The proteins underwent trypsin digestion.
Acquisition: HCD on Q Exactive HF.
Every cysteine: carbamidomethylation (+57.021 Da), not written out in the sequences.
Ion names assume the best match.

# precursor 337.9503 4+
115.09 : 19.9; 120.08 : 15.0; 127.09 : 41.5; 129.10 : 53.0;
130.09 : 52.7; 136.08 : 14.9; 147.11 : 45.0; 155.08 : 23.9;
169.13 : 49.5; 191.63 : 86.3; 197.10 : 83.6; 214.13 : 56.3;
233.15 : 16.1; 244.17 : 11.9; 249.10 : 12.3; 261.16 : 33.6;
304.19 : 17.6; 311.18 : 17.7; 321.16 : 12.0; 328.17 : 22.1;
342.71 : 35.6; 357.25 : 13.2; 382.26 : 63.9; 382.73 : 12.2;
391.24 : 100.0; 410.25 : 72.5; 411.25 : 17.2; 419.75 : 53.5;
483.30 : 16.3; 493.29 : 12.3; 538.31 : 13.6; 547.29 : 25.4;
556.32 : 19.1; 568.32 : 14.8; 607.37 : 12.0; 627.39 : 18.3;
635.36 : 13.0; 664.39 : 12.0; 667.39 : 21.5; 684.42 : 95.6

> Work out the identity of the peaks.
y7 2+ 391.24, y6 684.42, b2-NH3 197.10, b4 410.25, a4 382.26, b2 214.13, y8 2+ 419.75, y1-H2O 129.10, y1-NH3 130.09, y1 147.11, int. GP-CO 127.09, y6 2+ 342.71, y7 3+ 261.16, int. GP 155.08, int. GNR 328.17, y6-NH3 667.39, y5 627.39, b3 311.18, b6 568.32, y3 357.25, int. PGNRPL 635.36, b5-H2O 493.29, y7-NH3 2+ 382.73

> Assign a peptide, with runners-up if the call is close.
GRPVTGPGNRPLK
Probability correct: 0.99

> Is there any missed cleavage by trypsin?
No missed sites.

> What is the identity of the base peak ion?
The identity of the m/z 391.24 peak is y7 2+: the last 7 residues (PGNRPLK), charge 2+.

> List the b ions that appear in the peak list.
b2, b3, b4 and b6.

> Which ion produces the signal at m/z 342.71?
mz=342.71; ion=y6 2+; description=the last 6 residues (GNRPLK), charge 2+